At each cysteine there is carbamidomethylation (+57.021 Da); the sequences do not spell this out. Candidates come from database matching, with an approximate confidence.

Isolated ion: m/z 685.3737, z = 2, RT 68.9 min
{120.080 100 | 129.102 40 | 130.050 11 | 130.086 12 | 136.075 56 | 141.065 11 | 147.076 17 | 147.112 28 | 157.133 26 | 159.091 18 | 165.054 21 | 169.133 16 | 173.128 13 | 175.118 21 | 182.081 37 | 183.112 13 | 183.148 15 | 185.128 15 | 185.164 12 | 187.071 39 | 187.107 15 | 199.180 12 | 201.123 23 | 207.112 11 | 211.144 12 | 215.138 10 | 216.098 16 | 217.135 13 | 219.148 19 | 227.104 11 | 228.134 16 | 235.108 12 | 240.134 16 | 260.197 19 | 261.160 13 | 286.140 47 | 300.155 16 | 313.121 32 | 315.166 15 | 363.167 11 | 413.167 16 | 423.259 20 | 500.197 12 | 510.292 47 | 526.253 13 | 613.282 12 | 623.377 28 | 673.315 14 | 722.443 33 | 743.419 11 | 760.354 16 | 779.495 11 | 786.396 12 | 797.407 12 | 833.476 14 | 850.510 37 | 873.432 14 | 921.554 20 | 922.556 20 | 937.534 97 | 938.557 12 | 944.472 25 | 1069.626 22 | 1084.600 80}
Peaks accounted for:
147.112 → y1
260.197 → y2
423.259 → y3
510.292 → y4
623.377 → y5
722.443 → y6
850.510 → y7
937.534 → y8
1084.600 → y9
187.071 → b2
286.140 → b3
129.102 → y1-H2O
130.086 → y1-NH3
833.476 → y7-NH3
173.128 → internal-LS-CO
183.112 → internal-LS-H2O
201.123 → internal-LS
207.112 → internal-FS-CO
216.098 → internal-SQ
228.134 → internal-QV
235.108 → internal-FS
315.166 → internal-SQV
363.167 → internal-FSQ
120.080 → imm F
136.075 → imm Y
Assignment: ADVFSQVLSYLK
Certainty: very high
Molecular formula: C64H100N14O19
Calculated monoisotopic mass: 1368.7289 Da
Matched intensity: 57%
Bonds covered: 10 of 11
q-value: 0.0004
Observed mass: 1368.733 Da
Residues the ladder does not order: A1-D2

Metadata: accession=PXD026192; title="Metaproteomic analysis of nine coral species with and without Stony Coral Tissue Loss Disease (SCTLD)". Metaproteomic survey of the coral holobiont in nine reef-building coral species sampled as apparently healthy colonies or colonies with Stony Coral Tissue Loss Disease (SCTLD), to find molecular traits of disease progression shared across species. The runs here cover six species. Conditions of this sample: organism: Meandrina meandrites; material: coral nubbin (tissue with skeleton). Cleavage enzyme: trypsin. Spectra were acquired on Orbitrap Fusion Lumos.